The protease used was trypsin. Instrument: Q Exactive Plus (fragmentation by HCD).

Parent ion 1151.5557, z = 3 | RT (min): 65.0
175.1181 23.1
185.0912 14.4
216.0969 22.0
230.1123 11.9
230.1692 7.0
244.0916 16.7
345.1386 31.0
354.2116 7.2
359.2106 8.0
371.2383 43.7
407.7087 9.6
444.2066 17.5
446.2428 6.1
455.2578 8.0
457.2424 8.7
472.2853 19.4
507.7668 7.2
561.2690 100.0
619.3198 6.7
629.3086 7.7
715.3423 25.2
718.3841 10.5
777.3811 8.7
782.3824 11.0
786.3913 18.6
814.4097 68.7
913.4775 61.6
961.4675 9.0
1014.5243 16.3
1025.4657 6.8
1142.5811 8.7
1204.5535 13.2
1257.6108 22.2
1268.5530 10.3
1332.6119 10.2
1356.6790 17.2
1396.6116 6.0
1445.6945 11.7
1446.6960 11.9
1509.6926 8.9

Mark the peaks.
561.2690  b3
814.4097  b6
913.4775  b7
371.2383  y3
345.1386  TQD internal
715.3423  b5
175.1181  y1
1257.6108  b10
216.0969  NT internal
472.2853  y4
444.2066  VTQD internal
1356.6790  b11
244.0916  QD internal
1014.5243  b8
1204.5535  y10-CH4SO
1446.6960  y26^2
230.1123  TQ internal
1445.6945  y12-CH4SO
782.3824  y6
718.3841  y6-CH4SO
1268.5530  y10
1332.6119  y11-CH4SO
961.4675  y8-CH4SO
1509.6926  y12
1142.5811  b9
359.2106  b1
455.2578  y4-NH3
354.2116  y3-NH3
230.1692  cleaved tag
1025.4657  y8
619.3198  y5
446.2428  b2
1396.6116  y11

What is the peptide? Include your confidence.
[TMT6plex]-ESDPGVVTQDVNTTTAVLQNENEYM[Oxidation]TPVR (confidence 99%)

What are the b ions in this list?
b1, b2, b3, b5, b6, b7, b8, b9, b10 and b11.

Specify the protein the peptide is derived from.
Non-SMC condensin I complex, subunit G (Ncapg, E9PWG6), residues 898 to 926.